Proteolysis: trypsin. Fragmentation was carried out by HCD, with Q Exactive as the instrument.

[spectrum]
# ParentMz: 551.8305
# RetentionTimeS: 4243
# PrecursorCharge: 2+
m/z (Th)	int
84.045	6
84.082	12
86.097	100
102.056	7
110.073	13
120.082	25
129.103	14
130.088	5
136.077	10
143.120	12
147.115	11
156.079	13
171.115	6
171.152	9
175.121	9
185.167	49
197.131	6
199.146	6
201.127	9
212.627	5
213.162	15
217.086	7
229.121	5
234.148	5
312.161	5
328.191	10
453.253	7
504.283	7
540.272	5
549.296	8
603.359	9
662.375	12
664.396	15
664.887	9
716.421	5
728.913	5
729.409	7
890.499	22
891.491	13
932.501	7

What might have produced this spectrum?
#1 LVDILSEVSK (99%)

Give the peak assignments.
84.05 = immonium E-H2O; 84.08 = immonium K-NH3; 86.10 = immonium L/I; 102.06 = immonium E; 129.10 = y1-H2O; 130.09 = y1-NH3; 147.12 = y1; 185.17 = a2; 201.13 = int LS; 213.16 = b2; 217.09 = int SE; 229.12 = int DI; 234.15 = y2; 328.19 = b3; 549.30 = y5; 662.38 = y6; 890.50 = y8